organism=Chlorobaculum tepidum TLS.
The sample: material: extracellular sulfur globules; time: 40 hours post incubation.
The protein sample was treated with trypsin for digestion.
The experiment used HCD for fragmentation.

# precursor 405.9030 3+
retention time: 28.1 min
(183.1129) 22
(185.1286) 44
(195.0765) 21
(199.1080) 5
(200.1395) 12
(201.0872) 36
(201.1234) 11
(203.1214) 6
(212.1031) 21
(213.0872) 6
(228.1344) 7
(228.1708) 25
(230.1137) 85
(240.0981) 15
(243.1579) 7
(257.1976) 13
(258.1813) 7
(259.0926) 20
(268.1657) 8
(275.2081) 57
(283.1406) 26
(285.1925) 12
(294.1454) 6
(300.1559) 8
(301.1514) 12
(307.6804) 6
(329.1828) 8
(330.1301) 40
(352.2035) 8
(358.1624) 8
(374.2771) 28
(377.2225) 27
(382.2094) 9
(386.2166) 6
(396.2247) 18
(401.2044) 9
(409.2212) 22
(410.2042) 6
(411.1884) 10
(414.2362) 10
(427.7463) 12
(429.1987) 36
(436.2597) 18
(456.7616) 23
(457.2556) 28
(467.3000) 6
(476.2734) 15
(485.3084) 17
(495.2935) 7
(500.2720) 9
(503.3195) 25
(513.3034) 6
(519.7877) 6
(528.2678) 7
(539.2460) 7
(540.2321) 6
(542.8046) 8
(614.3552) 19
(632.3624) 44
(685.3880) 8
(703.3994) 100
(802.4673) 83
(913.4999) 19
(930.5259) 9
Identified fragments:
703.3994,y6+
230.1137,internal TQ
802.4673,y7+
275.2081,y2+
185.1286,b2+
632.3624,y5+
330.1301,internal AEE
201.0872,internal AE
429.1987,internal VAEE
374.2771,y3+
457.2556,y8-NH3++
283.1406,internal ATQ-H2O
503.3195,y4+
228.1708,internal VK
456.7616,y8-H2O++
212.1031,internal TQ-H2O
259.0926,internal EE
614.3552,y5-H2O+
913.4999,y8-NH3+
396.2247,b4-H2O+
485.3084,y4-H2O+
257.1976,y2-H2O+
301.1514,internal ATQ
200.1395,internal QV-CO
414.2362,b4+
930.5259,y8+
329.1828,internal TQV
300.1559,internal VAE
685.3880,y6-H2O+
268.1657,b3-H2O+
542.8046,y10-H2O++
352.2035,y6++
358.1624,internal EEV
228.1344,internal QV
258.1813,a3+
243.1579,y4-H2O++
495.2935,b5-H2O+
307.6804,y5-H2O++
513.3034,b5+
Proposed peptides:
  LATQVAEEVKK 0.99
Modified residues: none
Calculated mass: 1214.6871 Da
Mass error: +0.1 ppm
Matched intensity: 77%
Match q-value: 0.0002
Protein: ATPase, ParA family (CT1852, Q8KBD6)
Position in protein: 193-203
Measured neutral mass: 1214.687 Da
Residues whose order the peaks leave open: L1-A2